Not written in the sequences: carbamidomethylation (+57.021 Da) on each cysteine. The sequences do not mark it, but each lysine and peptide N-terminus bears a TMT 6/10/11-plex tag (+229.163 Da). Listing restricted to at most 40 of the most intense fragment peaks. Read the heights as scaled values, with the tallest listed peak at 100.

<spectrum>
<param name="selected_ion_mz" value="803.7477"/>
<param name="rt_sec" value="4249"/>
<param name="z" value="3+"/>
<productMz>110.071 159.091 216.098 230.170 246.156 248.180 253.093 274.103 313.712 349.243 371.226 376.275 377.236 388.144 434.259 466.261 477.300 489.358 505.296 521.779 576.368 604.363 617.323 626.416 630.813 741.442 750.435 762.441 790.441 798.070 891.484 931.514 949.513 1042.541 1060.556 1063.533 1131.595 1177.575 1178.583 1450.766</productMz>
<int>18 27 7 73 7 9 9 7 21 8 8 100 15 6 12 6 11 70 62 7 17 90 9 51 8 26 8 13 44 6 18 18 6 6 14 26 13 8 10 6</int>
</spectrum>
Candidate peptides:
1) FGAVWTGDNTAEW[Trp->Kynurenin]DHLK, highly likely
Theoretical neutral mass: 2408.2167 Da | Mass error: +1.9 ppm | Intensity explained: 94%
Assignments: 376.28 y1 +K; 489.36 y2 +L; 626.42 y3 +H; 313.71 y3^2; 741.44 y4 +D; 371.23 y4^2; 931.51 y5 +W[Trp->Kynurenin]; 466.26 y5^2; 1060.56 y6 +E; 1131.60 y7 +A; 377.24 b1 +F; 434.26 b2 +G; 505.30 b3 +A; 604.36 b4 +V; 790.44 b5 +W; 891.48 b6 +T; 1063.53 b8 +GD; 1177.58 b9 +N; 1042.54 y6-H2O; 521.78 y6-H2O^2; 349.24 a1; 477.30 a3; 576.37 a4; 762.44 a5; 798.07 precursor-NH3^3; 216.10 NT internal; 253.09 DH internal; 274.10 TGD internal; 388.14 TGDN internal; 110.07 imm H; 159.09 imm W; 230.17 whole tag; 1178.58 b9 iso1

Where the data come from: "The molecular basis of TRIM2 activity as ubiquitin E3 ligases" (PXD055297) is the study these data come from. Organisms in this study: Homo sapiens and Mus musculus. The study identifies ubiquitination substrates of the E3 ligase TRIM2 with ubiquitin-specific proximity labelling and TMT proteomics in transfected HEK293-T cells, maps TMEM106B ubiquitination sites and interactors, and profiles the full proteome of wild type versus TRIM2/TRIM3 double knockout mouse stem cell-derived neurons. The protein sample was treated with trypsin for digestion. Acquired with HCD fragmentation.